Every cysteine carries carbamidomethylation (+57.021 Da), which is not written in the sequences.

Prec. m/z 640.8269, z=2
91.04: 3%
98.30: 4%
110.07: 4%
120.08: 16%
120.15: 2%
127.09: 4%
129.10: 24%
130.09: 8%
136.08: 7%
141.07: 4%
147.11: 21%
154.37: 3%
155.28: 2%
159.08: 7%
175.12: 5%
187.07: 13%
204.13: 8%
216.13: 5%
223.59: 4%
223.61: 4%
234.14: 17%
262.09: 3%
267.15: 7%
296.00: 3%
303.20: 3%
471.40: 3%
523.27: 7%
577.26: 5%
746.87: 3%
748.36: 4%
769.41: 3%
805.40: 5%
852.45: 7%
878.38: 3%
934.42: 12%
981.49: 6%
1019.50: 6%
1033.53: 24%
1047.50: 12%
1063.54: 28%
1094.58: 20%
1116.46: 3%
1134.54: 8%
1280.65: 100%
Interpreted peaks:
147.11: y1 +K
234.14: y2 +S
267.15: y5++ +GEL
852.45: y7 +YR
981.49: y8 +E
1094.58: y9 +L
187.07: b2 +GE
748.36: b6
934.42: b8 +GE
1047.50: b9 +L
1134.54: b10 +S
129.10: y1-H2O
130.09: y1-NH3
216.13: y2-H2O
159.08: a2
1019.50: a9
1280.65: precursor
136.08: immonium Y
Top candidate: GELEYRGELSK
Estimated confidence: 0.99
Could also be: none in contention
Molecular formula: C55H89N15O20
Theoretical neutral mass: 1279.6408 Da
Matched intensity: 65%
Cleavages seen: 7 of 10
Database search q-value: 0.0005
Protein: Acetyl-coenzyme A carboxylase carboxyl transferase subunit beta, chloroplastic (accD, P56765)
Location: 13-23
Neutral mass: 1279.639 Da
Order taken from the database: G1-E2, Y5-R6, G7-E8

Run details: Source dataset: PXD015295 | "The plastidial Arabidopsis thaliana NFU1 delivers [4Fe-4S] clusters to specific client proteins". Sampled organism(s): Arabidopsis thaliana. Sample conditions: material: seedlings; time: 14 days; extract: anti-GFP co-immunoprecipitate. Digested with trypsin. The spectra were recorded on Q Exactive. Note that fragments of known charge are reported as if singly charged.